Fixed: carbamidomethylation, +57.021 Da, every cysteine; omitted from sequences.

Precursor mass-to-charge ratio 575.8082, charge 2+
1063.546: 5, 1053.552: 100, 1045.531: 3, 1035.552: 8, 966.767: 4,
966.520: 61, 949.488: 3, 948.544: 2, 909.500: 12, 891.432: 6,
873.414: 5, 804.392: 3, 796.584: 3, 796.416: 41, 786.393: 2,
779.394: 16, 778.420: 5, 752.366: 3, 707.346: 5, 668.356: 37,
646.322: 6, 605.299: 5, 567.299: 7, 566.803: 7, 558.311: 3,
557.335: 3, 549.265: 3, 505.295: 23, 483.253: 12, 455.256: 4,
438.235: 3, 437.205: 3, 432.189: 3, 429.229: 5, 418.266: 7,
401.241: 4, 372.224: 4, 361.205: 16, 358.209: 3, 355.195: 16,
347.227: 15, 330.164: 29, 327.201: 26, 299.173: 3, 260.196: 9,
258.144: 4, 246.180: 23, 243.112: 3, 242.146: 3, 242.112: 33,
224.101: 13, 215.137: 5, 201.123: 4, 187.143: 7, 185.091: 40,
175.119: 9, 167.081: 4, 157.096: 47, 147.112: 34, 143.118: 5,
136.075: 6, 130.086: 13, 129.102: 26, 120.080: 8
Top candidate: PSGLQYSASLK (confidence 99%)
PTMs: none | Elemental formula: C51H83N13O17 | Calculated monoisotopic mass: 1149.6030 Da | Mass error: -1.0 ppm | Intensity explained: 75% | From protein: Probable endochitinase (cht-1, Q11174) | Location: 512-522
Annotation: 147.112 -> y1 | 260.196 -> y2 | 347.227 -> y3 | 418.266 -> y4 | 505.295 -> y5 | 668.356 -> y6 | 796.416 -> y7 | 909.500 -> y8 | 455.256 -> y8^2+ | 966.520 -> y9 | 1053.552 -> y10 | 185.091 -> b2 | 242.112 -> b3 | 355.195 -> b4 | 483.253 -> b5 | 646.322 -> b6 | 804.392 -> b8 | 129.102 -> y1-H2O | 130.086 -> y1-NH3 | 401.241 -> y4-NH3 | 779.394 -> y7-NH3 | 949.488 -> y9-NH3 | 167.081 -> b2-H2O | 224.101 -> b3-H2O | 157.096 -> a2 | 327.201 -> a4 | 566.803 -> parent-H2O^2+ | 201.123 -> internal-SL | 258.144 -> internal-SGL | 136.075 -> immonium Y

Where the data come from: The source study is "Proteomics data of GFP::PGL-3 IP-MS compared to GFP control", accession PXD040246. The sample was prepared from Caenorhabditis elegans. Sample conditions: material: embryos; treatment: heat stress (26 °C); extract: GFP-Trap immunoprecipitation. Cleavage enzyme: trypsin. The spectra come from Orbitrap Exploris 480, and fragmentation was by HCD.